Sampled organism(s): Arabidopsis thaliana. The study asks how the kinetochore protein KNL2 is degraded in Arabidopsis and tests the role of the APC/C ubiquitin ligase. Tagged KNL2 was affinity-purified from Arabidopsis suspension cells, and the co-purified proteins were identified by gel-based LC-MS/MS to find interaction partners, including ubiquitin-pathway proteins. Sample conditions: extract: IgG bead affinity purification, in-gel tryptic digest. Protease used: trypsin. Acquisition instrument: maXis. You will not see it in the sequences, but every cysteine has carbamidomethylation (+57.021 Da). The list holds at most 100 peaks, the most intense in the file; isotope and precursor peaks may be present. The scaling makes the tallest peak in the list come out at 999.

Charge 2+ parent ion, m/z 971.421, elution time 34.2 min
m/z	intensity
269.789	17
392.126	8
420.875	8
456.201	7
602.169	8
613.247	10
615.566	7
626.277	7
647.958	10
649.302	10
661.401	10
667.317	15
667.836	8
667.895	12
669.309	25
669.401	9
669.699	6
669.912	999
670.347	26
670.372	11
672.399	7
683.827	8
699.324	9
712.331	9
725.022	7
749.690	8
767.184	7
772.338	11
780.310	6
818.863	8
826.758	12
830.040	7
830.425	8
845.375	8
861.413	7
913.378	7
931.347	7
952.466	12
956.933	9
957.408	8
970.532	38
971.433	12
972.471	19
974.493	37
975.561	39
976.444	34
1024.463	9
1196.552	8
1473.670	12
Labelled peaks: 1024.46: y9, 1196.55: y11, 861.41: y8
Rank 1: NDDTSNVATYGEDQISGR (0.60); else anything else (0.40)
Precursor neutral mass: 1940.827 Da